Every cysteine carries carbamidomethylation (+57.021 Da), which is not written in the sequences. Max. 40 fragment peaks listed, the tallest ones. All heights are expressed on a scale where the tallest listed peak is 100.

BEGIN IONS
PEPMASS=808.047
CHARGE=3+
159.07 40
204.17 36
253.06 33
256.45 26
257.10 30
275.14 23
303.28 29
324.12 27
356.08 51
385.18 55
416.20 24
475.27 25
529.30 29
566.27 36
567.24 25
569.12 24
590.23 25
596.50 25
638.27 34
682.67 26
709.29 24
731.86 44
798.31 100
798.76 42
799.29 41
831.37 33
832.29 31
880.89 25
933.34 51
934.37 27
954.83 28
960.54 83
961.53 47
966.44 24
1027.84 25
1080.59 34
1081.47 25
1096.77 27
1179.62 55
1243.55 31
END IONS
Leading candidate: HW[+31.9898]ITFNEPWVFSHAGYDVGK
Match probability: 85%
Elemental formula: C115H152N28O31 | Theoretical neutral mass: 2421.1178 Da | Backbone bonds with an ion: 11 of 19 | Observed mass: 2421.119 Da | Residues whose order the peaks leave open: H1-W2, I3-N6, S12-H13, G15-D17, G19-K20
Peaks accounted for:
b7: 960.54
y11: 1179.62
y9: 933.34
b2: 356.08
b7 isotope: 961.53
y13++: 731.86
immonium W: 159.07
y2: 204.17
y10: 1080.59
y6: 638.27
b6: 831.37
b9: 1243.55
y3: 303.28
b8++: 529.30
y9 isotope: 934.37
y11++: 590.23
y10 isotope: 1081.47
b6++: 416.20
y7: 709.29

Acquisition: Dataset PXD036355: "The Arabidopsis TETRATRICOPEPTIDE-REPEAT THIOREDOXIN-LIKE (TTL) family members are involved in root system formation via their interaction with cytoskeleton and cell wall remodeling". The sample comes from Arabidopsis thaliana. Conditions of this sample: material: seedlings (2-week-old); extract: anti-GFP immunoprecipitate. The protease used was trypsin. MS/MS acquired on Orbitrap Fusion. Fragment m/z values are accurate only to about 0.5.